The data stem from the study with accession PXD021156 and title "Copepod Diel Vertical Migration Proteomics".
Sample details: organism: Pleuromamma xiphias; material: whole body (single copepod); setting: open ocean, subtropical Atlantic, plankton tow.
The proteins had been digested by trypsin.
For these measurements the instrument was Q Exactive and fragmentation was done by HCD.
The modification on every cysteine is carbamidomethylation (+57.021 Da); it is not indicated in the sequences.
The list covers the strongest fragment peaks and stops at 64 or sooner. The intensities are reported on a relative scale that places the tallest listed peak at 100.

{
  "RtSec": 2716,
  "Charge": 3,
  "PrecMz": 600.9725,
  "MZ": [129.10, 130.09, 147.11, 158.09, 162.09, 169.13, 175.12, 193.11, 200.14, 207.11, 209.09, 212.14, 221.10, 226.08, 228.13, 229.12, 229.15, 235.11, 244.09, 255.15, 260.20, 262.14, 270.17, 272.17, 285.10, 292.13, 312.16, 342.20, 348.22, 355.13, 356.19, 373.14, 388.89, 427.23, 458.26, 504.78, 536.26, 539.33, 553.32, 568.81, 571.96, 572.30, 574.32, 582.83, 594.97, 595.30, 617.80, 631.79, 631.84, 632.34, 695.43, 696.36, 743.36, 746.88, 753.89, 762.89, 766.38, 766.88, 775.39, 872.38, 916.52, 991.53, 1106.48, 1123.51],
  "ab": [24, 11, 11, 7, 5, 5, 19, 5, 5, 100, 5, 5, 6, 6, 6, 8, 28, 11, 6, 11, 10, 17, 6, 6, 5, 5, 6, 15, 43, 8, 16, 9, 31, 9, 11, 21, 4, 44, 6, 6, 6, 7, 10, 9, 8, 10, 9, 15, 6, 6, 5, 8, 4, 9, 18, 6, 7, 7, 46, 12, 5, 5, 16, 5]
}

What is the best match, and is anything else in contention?
SFGTEDRPTDRPVAPR
Chance of being right: 99%

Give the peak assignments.
158.09 (y1-NH3); 175.12 (y1); 207.11 (a2); 235.11 (b2); 255.15 (y2-NH3); 270.17 (y5²⁺); 272.17 (y2); 292.13 (b3); 348.22 (y6²⁺); 504.78 (y9²⁺); 539.33 (y5); 571.96 (y15³⁺); 572.30 (y15³⁺ 13C); 574.32 (y10-NH3²⁺); 582.83 (y10²⁺); 594.97 (precursor-H2O³⁺); 595.30 (precursor-NH3³⁺); 631.79 (b11²⁺); 631.84 (y11-NH3²⁺); 632.34 (y11-NH3²⁺ 13C); 695.43 (y6); 696.36 (y12-NH3²⁺); 746.88 (y13-NH3²⁺); 775.39 (y14-NH3²⁺); 991.53 (y9-NH3); 1106.48 (b10)